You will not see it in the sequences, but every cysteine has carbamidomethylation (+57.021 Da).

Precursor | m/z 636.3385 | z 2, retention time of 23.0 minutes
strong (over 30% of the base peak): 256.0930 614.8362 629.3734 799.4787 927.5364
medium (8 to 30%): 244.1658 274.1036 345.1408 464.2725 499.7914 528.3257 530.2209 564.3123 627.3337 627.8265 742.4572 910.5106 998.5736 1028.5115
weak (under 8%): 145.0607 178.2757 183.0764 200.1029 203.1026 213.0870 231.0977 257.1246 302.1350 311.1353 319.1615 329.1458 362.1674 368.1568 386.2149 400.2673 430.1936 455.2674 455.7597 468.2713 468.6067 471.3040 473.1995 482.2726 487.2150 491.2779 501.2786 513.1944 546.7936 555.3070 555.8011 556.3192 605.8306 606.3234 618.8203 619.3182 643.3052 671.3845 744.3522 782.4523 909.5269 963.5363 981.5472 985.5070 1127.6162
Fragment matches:
244.1658,y2
400.2673,y3
471.3040,y4
528.3257,y5
629.3734,y6
742.4572,y7
799.4787,y8
927.5364,y9
464.2725,y9 2+
998.5736,y10
499.7914,y10 2+
1127.6162,y11
564.3123,y11 2+
145.0607,b1
274.1036,b2
345.1408,b3
473.1995,b4
530.2209,b5
643.3052,b6
744.3522,b7
1028.5115,b10
782.4523,y8-NH3
909.5269,y9-H2O
910.5106,y9-NH3
455.2674,y9-H2O 2+
455.7597,y9-NH3 2+
981.5472,y10-NH3
491.2779,y10-NH3 2+
555.3070,y11-H2O 2+
555.8011,y11-NH3 2+
256.0930,b2-H2O
513.1944,b5-NH3
627.3337,precursor-H2O 2+
627.8265,precursor-NH3 2+
200.1029,internal AQ
257.1246,internal AQG
311.1353,internal EAQ-H2O
329.1458,internal EAQ
386.2149,internal TGAR
Peptide: [Carbamyl]-TEAQGITGARPK - 0.90
Modifications: carbamylation on the N-terminus; Chemical formula: C52H90N18O19; Share of listed intensity explained: 83%; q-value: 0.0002; From protein: G-protein coupled receptor-associated sorting protein 2 (GPRASP2, Q96D09); Residues: 88-99; Protein's organism: Homo sapiens; Measured neutral mass: 1270.662 Da

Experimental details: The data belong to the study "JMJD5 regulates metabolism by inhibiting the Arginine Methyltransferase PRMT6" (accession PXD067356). The study covers Homo sapiens and Mus musculus. Experimental condition: genotype: JMJD5 wild type. The enzyme used for digestion was trypsin. Spectra from Orbitrap Fusion Lumos, fragmentation method HCD.